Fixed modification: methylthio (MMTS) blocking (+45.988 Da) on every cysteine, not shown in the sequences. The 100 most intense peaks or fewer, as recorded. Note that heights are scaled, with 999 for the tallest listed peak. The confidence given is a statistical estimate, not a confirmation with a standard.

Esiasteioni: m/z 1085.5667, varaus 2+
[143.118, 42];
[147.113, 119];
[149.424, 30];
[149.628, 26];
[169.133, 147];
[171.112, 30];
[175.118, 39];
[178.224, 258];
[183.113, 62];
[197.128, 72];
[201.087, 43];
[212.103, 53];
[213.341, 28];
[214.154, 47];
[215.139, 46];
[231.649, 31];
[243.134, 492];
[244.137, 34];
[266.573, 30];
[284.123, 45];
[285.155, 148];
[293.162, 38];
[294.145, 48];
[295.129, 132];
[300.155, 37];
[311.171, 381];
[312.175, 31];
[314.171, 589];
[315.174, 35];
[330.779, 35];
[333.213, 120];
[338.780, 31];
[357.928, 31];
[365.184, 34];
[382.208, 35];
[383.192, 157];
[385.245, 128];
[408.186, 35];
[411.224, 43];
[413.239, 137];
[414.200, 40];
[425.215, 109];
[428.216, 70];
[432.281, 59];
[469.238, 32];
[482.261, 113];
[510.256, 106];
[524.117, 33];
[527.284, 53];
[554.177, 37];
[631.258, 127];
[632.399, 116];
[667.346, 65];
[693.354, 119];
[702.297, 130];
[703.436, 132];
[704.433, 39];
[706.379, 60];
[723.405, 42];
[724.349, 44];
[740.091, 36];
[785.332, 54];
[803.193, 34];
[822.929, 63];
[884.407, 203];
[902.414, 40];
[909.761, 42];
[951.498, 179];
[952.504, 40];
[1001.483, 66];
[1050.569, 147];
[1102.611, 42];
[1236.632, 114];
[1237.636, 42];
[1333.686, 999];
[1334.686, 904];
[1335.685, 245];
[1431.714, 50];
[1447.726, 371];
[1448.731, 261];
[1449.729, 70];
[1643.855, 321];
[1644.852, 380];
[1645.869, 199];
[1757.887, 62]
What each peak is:
143.118: internal AV-CO
147.113: y1
169.133: internal PV-CO
171.112: internal AV
197.128: internal PV
201.087: internal EA
212.103: internal NP
215.139: a2
243.134: b2
244.137: b2 13C
284.123: internal PGE
285.155: internal AVN
300.155: internal EAV
311.171: internal VNP
312.175: internal VNP 13C
314.171: b3
315.174: b3 13C
333.213: y3
382.208: internal AVNP
383.192: internal PGEV
385.245: a4
413.239: b4
414.200: internal EAVN
425.215: internal NPVN
432.281: y4
510.256: b5-NH3
527.284: b5
631.258: internal PGEVCV
632.399: y6
667.346: y13++
703.436: y7
704.433: y7 13C
706.379: b7-NH3
723.405: b7
951.498: y9
952.504: y9 13C
1050.569: y10
1236.632: y12
1237.636: y12 13C
1333.686: y13
1334.686: y13 13C
1335.685: y13 13C2
1447.726: y14
1448.731: y14 13C
1449.729: y14 13C2
1643.855: y16
1644.852: y16 13C
1645.869: y16 13C2
1757.887: y17
Peptide: LEAVNPVNPGEVCVATVVSVK (very strong, 99%)
Molecular formula: C94H160N24O30S2 | Mass error: +0.7 ppm | Share of listed intensity explained: 79% | Backbone bonds with an ion: 14 of 20 | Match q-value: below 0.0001 | Organism: Mus musculus | Precursor neutral mass: 2169.119 Da | Order taken from the database: L1-E2, P6-V7, G10-E11, C13-V14, T16-V17, S19-V20

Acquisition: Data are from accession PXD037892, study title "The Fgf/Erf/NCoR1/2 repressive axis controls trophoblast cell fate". Source organism: Mus musculus. Conditions of this sample: strain: TSGFP trophoblast stem cell line; material: trophoblast stem cells; genotype: Tbl1x-3xFlag overexpression; treatment: PD0325901; dose: 3 µM; extract: anti-FLAG co-immunoprecipitation of nuclear extract, on-bead digest; method: Orbitrap Fusion Lumos. Digested with trypsin. Fragment ions were generated by HCD.